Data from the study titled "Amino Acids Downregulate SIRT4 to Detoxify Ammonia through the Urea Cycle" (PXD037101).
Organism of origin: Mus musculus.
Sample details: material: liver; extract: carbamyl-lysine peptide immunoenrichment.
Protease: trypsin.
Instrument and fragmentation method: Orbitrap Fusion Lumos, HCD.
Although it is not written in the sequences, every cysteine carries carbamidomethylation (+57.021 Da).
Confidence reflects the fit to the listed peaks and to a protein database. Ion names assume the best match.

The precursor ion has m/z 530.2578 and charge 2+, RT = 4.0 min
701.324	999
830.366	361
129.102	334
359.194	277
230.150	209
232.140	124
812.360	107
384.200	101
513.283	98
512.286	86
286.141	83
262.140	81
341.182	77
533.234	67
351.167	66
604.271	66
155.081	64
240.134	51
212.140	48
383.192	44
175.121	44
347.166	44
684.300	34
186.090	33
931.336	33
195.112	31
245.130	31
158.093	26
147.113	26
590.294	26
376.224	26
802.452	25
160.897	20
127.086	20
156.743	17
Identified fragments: 175.12 y1, 232.14 y2, 347.17 y3, 533.23 y5, 604.27 y6, 701.32 y7, 351.17 y7++, 830.37 y8, 230.15 b2, 359.19 b3, 158.09 y1-NH3, 684.30 y7-NH3, 812.36 y8-H2O, 212.14 b2-H2O, 341.18 b3-H2O
Assignment: TKEPAGEN(deam)GR
Certainty: 0.99
PTMs: deamidation on N8; Formula: C42H70N14O18; Bond coverage: 7 of 9; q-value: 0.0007; From protein: NADPH--cytochrome P450 reductase (Por, P37040); Observed mass: 1058.501 Da